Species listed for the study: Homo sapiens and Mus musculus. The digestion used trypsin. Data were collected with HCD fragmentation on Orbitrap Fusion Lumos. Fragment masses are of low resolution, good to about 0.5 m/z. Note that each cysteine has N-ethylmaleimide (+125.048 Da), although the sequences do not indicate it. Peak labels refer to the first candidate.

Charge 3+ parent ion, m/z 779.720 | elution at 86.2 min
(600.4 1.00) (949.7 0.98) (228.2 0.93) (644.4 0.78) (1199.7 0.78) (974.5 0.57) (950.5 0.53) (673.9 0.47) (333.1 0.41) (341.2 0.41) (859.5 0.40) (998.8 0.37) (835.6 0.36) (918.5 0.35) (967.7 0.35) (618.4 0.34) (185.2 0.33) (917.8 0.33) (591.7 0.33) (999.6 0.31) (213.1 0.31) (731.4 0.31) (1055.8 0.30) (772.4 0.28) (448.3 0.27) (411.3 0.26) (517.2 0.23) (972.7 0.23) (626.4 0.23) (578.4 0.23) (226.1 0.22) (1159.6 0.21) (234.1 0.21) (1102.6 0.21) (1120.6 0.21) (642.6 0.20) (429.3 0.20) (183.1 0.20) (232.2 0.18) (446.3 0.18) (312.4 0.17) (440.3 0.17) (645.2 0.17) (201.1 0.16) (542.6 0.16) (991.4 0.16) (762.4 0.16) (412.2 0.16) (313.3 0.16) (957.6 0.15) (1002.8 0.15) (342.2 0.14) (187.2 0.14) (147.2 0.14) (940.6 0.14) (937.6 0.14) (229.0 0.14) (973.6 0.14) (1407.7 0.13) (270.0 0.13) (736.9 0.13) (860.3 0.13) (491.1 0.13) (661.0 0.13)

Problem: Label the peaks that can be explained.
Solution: y16^2 at 949.7; b3 at 228.2; y6 at 644.4; y3 at 333.1; b4 at 341.2; y8 at 859.5; y17^2 at 998.8; y15^2 at 835.6; y18^2 at 1055.8; y7 at 772.4; y4 at 448.3; y9 at 972.7; y6-H2O at 626.4; y2 at 234.1; y10-NH3 at 1102.6; b5 at 440.3; y6 isotope at 645.2; b18^2 at 1002.8; y1 at 147.2; y16-H2O^2 at 940.6; y9 isotope at 973.6; y13 at 1407.7; y8 isotope at 860.3; y12^2 at 661.0

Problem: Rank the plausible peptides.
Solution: GAVLVCDM[Oxidation]SSNFLSKPVDVSK
Match confidence: 0.99

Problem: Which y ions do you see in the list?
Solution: y1, y2, y3, y4, y6, y7, y8, y9, y12, y13, y15, y16, y17 and y18.

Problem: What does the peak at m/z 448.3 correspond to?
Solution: That's y4 at m/z 448.3, in other words the last 4 residues (DVSK), charge 1+.

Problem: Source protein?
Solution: Phosphoserine aminotransferase (PSAT1, Q9Y617, Homo sapiens), residues 170 to 190.

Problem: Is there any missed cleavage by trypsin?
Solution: Zero.